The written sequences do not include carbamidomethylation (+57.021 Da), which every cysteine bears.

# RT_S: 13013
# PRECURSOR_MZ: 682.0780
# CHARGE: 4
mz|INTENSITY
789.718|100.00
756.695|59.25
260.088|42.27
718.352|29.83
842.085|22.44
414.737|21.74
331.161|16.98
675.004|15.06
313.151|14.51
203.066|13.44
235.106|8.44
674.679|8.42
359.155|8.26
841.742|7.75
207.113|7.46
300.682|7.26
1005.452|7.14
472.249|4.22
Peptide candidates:
- SDGVVDMSMLEFSIRDDLDRTAPR: highly likely, 90%
Mods: none
Mass error: -0.7 ppm
Explained intensity: 85%
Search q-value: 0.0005
Precursor neutral mass: 2724.283 Da
What each peak is: {"203.066": "b2", "207.113": "internal FS-CO", "235.106": "internal FS", "260.088": "b3", "300.682": "y5(2+)", "331.161": "a4", "359.155": "b4", "414.737": "y7(2+)", "472.249": "y8(2+)", "674.679": "y17(3+)", "718.352": "y18(3+)", "756.695": "y19(3+)", "789.718": "y20(3+)", "841.742": "y22(3+)"}

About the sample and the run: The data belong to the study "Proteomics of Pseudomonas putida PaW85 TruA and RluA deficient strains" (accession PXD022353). The sample is from Pseudomonas putida KT2440. Sample details: strain: PaW85 (KT2440 isogenic); material: whole cells; genotype: rluA deletion; medium: M9 glucose + casamino acids; time: mid-log phase. Digested with trypsin. Spectra from LTQ Orbitrap XL.